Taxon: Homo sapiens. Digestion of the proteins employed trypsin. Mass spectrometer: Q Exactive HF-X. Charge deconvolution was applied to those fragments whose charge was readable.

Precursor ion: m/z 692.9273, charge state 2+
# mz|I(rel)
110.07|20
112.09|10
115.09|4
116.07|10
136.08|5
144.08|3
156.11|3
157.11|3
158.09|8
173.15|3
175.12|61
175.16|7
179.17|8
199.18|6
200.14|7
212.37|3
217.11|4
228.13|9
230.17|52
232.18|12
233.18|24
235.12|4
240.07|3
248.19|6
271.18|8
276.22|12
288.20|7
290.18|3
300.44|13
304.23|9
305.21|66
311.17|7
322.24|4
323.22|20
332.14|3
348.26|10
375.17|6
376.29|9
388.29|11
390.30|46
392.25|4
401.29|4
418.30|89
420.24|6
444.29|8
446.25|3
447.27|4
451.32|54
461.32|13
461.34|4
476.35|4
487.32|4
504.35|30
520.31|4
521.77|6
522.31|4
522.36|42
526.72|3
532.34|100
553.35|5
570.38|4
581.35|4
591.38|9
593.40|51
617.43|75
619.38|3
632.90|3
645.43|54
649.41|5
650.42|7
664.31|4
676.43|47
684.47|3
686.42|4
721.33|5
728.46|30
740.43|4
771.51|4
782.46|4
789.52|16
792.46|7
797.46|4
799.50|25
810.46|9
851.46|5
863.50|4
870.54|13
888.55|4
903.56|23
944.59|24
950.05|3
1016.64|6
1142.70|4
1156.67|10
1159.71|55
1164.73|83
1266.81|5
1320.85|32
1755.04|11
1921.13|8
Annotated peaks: 451.32 = y1+, 522.36 = y2+, 593.40 = y3+, 740.43 = y4+, 418.30 = b1+, 532.34 = b2+, 645.43 = b3+, 792.46 = b4+, 863.50 = b5+, 676.43 = y4-CH4SO+, 789.52 = y5-CH4SO+, 903.56 = y6-CH4SO+, 728.46 = b4-CH4SO+, 799.50 = b5-CH4SO+, 870.54 = b6-CH4SO+, 390.30 = a1+, 504.35 = a2+, 617.43 = a3+, 375.17 = int(NIM(+15.99)), 305.21 = cleaved tag
Peptide candidates:
* (+304.21)-LNIM(+15.99)AAK(+304.21), near certain
Formula: C49[13C]14H111N11[15N]4O16S; Theoretical neutral mass: 1383.8405 Da; Mass error: -0.3 ppm; Bond coverage: 6 of 6; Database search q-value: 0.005; Species: Homo sapiens; Measured neutral mass: 1383.840 Da